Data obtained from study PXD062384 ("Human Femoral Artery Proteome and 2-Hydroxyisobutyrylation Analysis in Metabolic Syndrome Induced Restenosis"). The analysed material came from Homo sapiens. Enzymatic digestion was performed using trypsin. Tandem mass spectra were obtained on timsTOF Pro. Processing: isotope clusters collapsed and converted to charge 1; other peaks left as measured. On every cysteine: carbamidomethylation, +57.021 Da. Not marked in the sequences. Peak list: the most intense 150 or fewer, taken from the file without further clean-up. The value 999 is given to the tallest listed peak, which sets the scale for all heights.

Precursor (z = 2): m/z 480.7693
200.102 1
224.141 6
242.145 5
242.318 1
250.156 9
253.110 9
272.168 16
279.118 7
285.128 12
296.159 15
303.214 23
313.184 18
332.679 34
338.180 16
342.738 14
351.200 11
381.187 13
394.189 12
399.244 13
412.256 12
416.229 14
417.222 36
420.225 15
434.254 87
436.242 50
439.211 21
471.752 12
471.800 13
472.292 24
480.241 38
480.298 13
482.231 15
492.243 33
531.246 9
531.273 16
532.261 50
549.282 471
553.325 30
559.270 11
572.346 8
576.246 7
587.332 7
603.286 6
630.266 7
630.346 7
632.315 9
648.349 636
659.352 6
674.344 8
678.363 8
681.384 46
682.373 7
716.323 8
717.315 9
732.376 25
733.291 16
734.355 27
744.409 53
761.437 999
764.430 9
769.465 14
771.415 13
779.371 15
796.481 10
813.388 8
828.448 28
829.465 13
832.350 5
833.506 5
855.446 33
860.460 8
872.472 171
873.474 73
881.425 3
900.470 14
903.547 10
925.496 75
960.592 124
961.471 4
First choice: AQLVDMKR (secure)
Calculated monoisotopic mass: 959.5222 Da | Backbone bonds with an ion: 5 of 7 | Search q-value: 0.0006 | Protein: Fibrinogen alpha chain (FGA, P02671) | Residues: 161-168 | Residues the ladder does not order: A1-Q2, K7-R8
Peak annotations: b2+ at 200.10; b3-NH3+ at 296.16; y2+ at 303.21; b3+ at 313.18; b4+ at 412.26; y3+ at 434.25; y7-H2O++ at 436.24; y4-H2O+ at 531.27; y4+ at 549.28; y5+ at 648.35; y6-NH3+ at 744.41; y6+ at 761.44; y7-NH3+ at 872.47; y7-NH3+ isotope at 873.47